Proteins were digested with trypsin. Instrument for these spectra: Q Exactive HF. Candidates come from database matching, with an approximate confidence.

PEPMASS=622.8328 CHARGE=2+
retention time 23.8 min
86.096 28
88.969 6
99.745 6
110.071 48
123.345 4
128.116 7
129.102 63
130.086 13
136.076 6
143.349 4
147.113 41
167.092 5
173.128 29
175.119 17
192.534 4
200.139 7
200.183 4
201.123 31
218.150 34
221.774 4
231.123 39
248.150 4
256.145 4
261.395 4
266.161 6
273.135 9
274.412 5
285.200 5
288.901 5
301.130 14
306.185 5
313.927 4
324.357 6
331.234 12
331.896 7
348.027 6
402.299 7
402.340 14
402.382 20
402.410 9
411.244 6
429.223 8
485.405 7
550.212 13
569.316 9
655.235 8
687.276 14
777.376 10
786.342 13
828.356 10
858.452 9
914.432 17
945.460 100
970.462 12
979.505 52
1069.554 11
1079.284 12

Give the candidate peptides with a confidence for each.
* KHYQEEVLAK (confident)

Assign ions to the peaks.
- y1-H2O, 129.102
- y8, 979.505
- imm(H), 110.071
- y1, 147.113
- y2, 218.150
- y2-NH3, 201.123
- imm(L/I), 86.096
- b7, 914.432
- internal-YQEE, 550.212
- y1-NH3, 130.086
- y3, 331.234
- b3, 429.223
- y2-H2O, 200.139
- imm(Y), 136.076
- b2, 266.161
- b2-H2O, 248.150

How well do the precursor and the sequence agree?
theoretical_mz=622.8353; error=-4.0 ppm.

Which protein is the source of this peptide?
Crp-related (G4V7B6), residues 61 to 70.

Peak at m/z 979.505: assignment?
m/z 979.505: y8, the last 8 residues (YQEEVLAK), charge 1+.